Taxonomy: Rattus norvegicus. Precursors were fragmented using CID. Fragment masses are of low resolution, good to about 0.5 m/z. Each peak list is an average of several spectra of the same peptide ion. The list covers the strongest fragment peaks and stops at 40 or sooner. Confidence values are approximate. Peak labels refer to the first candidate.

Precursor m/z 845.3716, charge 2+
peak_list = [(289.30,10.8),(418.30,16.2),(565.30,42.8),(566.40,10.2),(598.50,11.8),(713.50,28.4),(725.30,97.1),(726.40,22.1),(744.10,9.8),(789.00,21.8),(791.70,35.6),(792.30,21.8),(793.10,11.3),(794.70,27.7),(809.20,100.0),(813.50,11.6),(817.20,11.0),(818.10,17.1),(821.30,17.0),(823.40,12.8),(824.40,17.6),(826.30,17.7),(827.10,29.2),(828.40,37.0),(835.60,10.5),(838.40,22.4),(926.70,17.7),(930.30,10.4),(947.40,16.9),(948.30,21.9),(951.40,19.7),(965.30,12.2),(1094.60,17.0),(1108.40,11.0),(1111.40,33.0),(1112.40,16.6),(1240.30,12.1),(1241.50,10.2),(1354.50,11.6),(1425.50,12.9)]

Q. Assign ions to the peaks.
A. {"289.30": "y2", "418.30": "y3", "565.30": "y4", "725.30": "y5", "838.40": "y6", "951.40": "y7", "1111.40": "y8", "1240.30": "y9", "1354.50": "y10", "1425.50": "y11", "713.50": "y11²⁺", "794.70": "y12²⁺", "965.30": "b8", "821.30": "y6-NH3", "947.40": "b8-H2O", "948.30": "b8-NH3", "1108.40": "b9-NH3", "824.40": "a7", "566.40": "y4+i", "726.40": "y5+i", "1112.40": "y8+i", "1241.50": "y9+i"}

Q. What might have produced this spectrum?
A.
  TYANEC[Carbamidomethyl]ILC[Carbamidomethyl]FENR: secure

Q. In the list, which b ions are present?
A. b8.

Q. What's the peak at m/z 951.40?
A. At m/z 951.40 the ion is y7, which denotes the last 7 residues (ILCFENR), charge 1+.